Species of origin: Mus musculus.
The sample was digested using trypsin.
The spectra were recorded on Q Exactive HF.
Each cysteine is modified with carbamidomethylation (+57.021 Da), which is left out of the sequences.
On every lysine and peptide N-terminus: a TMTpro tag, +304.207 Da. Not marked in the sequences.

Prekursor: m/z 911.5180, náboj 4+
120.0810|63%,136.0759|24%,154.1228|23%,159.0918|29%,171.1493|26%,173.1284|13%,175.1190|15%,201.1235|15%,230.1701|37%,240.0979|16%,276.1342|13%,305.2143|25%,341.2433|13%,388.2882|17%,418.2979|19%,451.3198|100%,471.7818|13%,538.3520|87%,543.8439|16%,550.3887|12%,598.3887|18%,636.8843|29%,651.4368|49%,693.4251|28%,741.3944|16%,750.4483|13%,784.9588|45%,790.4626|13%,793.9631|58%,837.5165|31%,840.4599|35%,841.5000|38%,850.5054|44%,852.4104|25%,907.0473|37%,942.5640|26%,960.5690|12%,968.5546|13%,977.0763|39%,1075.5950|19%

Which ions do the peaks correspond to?
y1 +K: 451.3198
y2 +S: 538.3520
y3 +I: 651.4368
y4 +W: 837.5165
y5 +M: 968.5546
b4++: 543.8439
b5++ +W: 636.8843
b6++ +I: 693.4251
b8++ +GG: 750.4483
b9++ +S: 793.9631
b10++ +I: 850.5054
b11++ +L: 907.0473
b12++ +A: 942.5640
b9-H2O++: 784.9588
b10-H2O++: 841.5000
b13-H2O++: 977.0763
internal SI-CO: 173.1284
internal SI: 201.1235
internal FQ: 276.1342
imm F: 120.0810
imm Y: 136.0759
imm W: 159.0918
whole tag: 305.2143

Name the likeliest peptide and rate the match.
- KYSVWIGGSILASLSTFQQMWISK (0.99)